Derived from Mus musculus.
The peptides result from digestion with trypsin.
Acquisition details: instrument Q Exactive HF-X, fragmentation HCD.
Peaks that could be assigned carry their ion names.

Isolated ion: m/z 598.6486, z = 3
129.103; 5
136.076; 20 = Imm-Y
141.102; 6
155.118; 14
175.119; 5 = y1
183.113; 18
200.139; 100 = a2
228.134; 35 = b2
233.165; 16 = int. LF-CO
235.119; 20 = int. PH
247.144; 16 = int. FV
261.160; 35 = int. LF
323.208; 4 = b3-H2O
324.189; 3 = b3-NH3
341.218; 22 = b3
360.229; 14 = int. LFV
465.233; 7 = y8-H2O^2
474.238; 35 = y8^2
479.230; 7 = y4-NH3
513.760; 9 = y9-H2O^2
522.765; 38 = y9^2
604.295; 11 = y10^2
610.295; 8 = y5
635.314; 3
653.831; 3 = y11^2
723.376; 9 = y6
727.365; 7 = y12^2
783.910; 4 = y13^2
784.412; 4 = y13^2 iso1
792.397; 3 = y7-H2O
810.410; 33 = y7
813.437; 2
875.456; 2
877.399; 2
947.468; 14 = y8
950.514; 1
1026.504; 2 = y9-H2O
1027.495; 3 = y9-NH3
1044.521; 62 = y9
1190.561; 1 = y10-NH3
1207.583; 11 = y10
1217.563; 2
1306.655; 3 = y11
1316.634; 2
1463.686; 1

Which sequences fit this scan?
1. NLLFVYPHSLNFSSR, probability 99%

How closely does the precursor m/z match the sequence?
Using the theoretical m/z of 598.6493, one obtains an error of -1.2 ppm.

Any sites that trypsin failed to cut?
None.

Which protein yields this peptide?
Dedicator of cytokinesis protein 6 (Dock6, Q8VDR9), residues 547 to 561 (shared; other genes: 1).